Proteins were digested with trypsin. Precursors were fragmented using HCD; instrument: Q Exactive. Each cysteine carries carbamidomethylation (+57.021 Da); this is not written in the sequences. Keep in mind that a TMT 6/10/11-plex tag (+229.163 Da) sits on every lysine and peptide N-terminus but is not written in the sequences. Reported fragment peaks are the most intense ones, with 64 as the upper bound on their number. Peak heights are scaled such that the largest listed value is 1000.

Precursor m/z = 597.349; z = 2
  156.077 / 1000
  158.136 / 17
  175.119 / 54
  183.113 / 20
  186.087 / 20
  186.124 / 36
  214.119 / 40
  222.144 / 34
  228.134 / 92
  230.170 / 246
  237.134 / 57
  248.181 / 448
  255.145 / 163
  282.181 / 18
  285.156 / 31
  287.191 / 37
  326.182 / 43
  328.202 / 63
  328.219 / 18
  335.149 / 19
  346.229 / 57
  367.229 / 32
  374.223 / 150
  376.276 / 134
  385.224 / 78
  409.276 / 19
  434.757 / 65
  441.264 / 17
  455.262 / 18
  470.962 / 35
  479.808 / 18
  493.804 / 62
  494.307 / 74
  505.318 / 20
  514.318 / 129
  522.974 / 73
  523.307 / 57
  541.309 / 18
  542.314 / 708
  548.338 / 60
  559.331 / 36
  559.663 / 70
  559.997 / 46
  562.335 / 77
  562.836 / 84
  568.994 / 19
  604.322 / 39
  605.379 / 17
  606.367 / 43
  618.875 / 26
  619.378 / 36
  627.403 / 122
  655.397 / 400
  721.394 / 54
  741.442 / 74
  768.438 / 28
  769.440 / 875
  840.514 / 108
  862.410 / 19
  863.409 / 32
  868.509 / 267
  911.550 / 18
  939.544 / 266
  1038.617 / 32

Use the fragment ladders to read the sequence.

The precursor ion at m/z 597.349 carries charge 2+, so its neutral mass is 1192.683 Da.

In the y series, reading runs from the C-terminus and begins at water plus a proton (19.018):
y1 156.077: +137.059 = H
y2 255.145: +99.068 = V
y3 326.182: +71.037 = A
From the final y ion to the whole peptide (MH+): 867.51 = a gap, not read here

b ions read from the N-terminal end; the starting point is a proton (1.007):
b1 287.191: +286.184 = G with the terminal +229.16
b2 374.223: +87.032 = S
b4 542.314: +168.091 = a gap that fits A + P (order open)
b5 655.397: +113.083 = L/I
b6 769.440: +114.043 = N
b7 868.509: +99.069 = V
b8 939.544: +71.035 = A
b9 1038.617: +99.073 = V
Final b -> MH+ less water: 137.06 = H

Reading, N- to C-terminus: GS<gap 168.091>LNVAVH (unresolved stretches are given as masses). Read L as L or I.

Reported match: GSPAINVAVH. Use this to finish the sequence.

168.091 Da is PA, whose residues add up to 168.090.
Whole peptide: calculated 1192.677 Da, measured 1192.683.

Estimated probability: 90%
What each peak is:
156.077	y1
769.440	b6
542.314	b4
655.397	b5
868.509	b7
939.544	b8
230.170	tag ion
255.145	y2
374.223	b2
514.318	a4
627.403	a5
840.514	a7
228.134	internal-IN
741.442	a6
346.229	a2
237.134	y2-H2O
326.182	y3
214.119	internal-NV
287.191	b1
186.124	internal-NV-CO
1038.617	b9
285.156	internal-NVA
911.550	a8
282.181	internal-PAI